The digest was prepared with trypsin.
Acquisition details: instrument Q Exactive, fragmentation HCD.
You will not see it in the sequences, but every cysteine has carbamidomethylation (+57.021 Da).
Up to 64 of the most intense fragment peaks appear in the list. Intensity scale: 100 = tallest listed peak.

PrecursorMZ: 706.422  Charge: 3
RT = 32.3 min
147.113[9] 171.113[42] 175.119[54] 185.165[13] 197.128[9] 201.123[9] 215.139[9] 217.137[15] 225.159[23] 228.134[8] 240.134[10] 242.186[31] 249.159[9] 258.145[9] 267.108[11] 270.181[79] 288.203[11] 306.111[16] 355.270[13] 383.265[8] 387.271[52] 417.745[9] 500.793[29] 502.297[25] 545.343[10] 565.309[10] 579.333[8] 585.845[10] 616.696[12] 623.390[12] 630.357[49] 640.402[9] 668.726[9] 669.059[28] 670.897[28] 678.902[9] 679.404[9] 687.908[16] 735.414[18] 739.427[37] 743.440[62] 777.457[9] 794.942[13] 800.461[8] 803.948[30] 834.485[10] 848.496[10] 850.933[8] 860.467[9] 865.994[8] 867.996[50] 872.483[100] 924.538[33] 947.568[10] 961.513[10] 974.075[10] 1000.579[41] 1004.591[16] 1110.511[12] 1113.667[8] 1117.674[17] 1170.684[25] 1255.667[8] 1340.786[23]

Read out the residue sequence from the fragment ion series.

The precursor is at m/z 706.422, its charge is 3+, and its neutral mass is 2116.244 Da.

y ions in order from the C-terminus, measured from water plus a proton (19.018):
y1 175.119: +156.101 = R
y2 288.203: +113.084 = L/I
y3 387.271: +99.068 = V
y4 502.297: +115.026 = D
y5 630.357: +128.060 = Q
y6 743.440: +113.083 = L/I
y7 872.483: +129.043 = E
y8 1000.579: +128.096 = K
y9 1113.667: +113.088 = L/I
y10 1170.684: +57.017 = G
y12 1340.786: +170.102 = a gap that could be A + V, or G + L/I
Beyond the last y ion, up to the whole peptide (MH+): 776.47 = residues not identified by this step

Take a proton (1.007) as the start and read the b series from the N-terminus:
b2 171.113: +170.106 = a gap that could be A + V, or G + L/I
b3 270.181: +99.068 = V
b4 383.265: +113.084 = L/I
b6 640.402: +257.137 = a gap that could be E + K, or R + T
b7 777.457: +137.055 = H
b8 834.485: +57.028 = G
b9 947.568: +113.083 = L/I
b10 1004.591: +57.023 = G
b11 1117.674: +113.083 = L/I

That gives [170.106 Da]VL[257.137 Da]HGLGLKELQDVLR; these steps do not settle the rest. L stands for leucine or isoleucine, which have the same mass.

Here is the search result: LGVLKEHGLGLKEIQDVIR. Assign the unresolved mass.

LG weighs 170.106, for the gap of 170.106.
KE weighs 257.138, for the gap of 257.137.
Its calculated mass is 2116.237 Da, and the precursor gives 2116.244.

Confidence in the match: 0.99
Peak identities: 872.483 is y7; 270.181 is b3; 743.440 is y6; 175.119 is y1; 387.271 is y3; 867.996 is y15^2; 630.357 is y5; 171.113 is b2; 1000.579 is y8; 739.427 is y13^2; 924.538 is y16^2; 242.186 is a3; 803.948 is y14^2; 500.793 is y8^2; 670.897 is y12^2; 1170.684 is y10; 502.297 is y4; 1340.786 is y12; 1117.674 is b11; 687.908 is b13^2; 1004.591 is b10; 794.942 is y14-H2O^2; 355.270 is a4; 623.390 is b12^2; 616.696 is y16^3; 288.203 is y2; 267.108 is internal EH; 240.134 is internal KE-H2O; 974.075 is y17^2; 585.845 is y10^2; 947.568 is b9; 834.485 is b8; 640.402 is b6; 679.404 is b13-H2O^2 isotope; 678.902 is b13-H2O^2; 668.726 is y18^3; 777.457 is b7; 258.145 is internal KE; 417.745 is b8^2; 228.134 is internal GLG; 383.265 is b4; 1113.667 is y9; 865.994 is b16^2